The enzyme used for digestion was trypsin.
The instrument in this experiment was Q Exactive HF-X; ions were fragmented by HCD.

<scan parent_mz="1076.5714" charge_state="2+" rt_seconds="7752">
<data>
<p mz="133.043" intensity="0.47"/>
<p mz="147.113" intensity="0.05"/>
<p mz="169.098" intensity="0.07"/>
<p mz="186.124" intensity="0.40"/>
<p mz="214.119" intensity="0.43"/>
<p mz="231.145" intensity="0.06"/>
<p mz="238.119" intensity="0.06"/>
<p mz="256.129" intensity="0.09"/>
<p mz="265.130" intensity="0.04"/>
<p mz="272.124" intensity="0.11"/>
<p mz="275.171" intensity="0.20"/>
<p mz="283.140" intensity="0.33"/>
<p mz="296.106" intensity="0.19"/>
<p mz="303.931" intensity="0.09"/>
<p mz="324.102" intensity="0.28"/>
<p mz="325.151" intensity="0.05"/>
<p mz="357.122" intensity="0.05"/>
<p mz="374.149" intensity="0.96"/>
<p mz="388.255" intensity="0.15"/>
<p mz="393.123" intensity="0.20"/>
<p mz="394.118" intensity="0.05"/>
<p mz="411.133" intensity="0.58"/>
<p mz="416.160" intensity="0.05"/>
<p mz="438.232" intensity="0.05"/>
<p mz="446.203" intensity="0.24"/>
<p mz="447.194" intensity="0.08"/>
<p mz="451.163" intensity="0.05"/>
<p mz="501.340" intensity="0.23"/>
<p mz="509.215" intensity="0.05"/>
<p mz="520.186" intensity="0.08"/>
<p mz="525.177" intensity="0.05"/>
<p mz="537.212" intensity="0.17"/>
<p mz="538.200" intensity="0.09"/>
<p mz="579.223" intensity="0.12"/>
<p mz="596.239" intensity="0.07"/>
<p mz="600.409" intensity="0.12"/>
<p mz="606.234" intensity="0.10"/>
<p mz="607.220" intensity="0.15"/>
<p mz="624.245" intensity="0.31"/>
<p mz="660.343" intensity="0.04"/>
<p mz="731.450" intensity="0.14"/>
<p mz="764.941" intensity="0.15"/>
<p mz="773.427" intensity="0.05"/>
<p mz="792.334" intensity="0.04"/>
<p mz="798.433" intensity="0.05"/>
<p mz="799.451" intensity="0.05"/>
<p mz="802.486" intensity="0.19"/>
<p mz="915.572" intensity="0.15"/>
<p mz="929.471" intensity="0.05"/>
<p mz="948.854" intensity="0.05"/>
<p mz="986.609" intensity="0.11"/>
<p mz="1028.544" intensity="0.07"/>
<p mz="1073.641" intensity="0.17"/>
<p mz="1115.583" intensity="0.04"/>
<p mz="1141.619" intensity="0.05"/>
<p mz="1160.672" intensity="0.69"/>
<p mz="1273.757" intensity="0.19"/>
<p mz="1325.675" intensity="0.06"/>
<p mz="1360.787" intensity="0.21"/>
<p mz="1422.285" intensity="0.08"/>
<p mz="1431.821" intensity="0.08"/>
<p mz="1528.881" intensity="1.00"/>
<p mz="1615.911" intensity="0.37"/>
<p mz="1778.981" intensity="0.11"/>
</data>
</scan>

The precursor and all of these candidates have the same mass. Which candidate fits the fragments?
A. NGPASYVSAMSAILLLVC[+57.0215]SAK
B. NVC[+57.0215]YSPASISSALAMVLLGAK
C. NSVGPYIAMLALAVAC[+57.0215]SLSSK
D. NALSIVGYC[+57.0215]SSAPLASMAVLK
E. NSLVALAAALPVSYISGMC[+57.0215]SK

Option B.

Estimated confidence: 0.90
Identified fragments: {"imm C(cam)": 133.043, "y(1)+": 147.113, "int(PA)": 169.098, "a(2)+": 186.124, "b(2)+": 214.119, "int(SPA-H2O)": 238.119, "int(SPA)": 256.129, "y(3)+": 275.171, "int(C[+57.0215]Y-CO)": 296.106, "int(C[+57.0215]Y)": 324.102, "b(3)-NH3+": 357.122, "b(3)+": 374.149, "y(4)+": 388.255, "int(C[+57.0215]YS-H2O)": 393.123, "int(C[+57.0215]YS)": 411.133, "y(5)+": 501.340, "a(4)+": 509.215, "b(4)-NH3+": 520.186, "b(4)+": 537.212, "y(6)+": 600.409, "b(5)-H2O+": 606.234, "b(5)-NH3+": 607.220, "b(5)+": 624.245, "y(7)+": 731.450, "y(16)++": 764.941, "b(7)+": 792.334, "y(17)-H2O++": 799.451, "y(8)+": 802.486, "y(9)+": 915.572, "y(10)+": 986.609, "y(11)+": 1073.641, "y(12)+": 1160.672, "y(13)+": 1273.757, "y(14)+": 1360.787, "y(15)+": 1431.821, "y(16)+": 1528.881, "y(17)+": 1615.911, "y(18)+": 1778.981}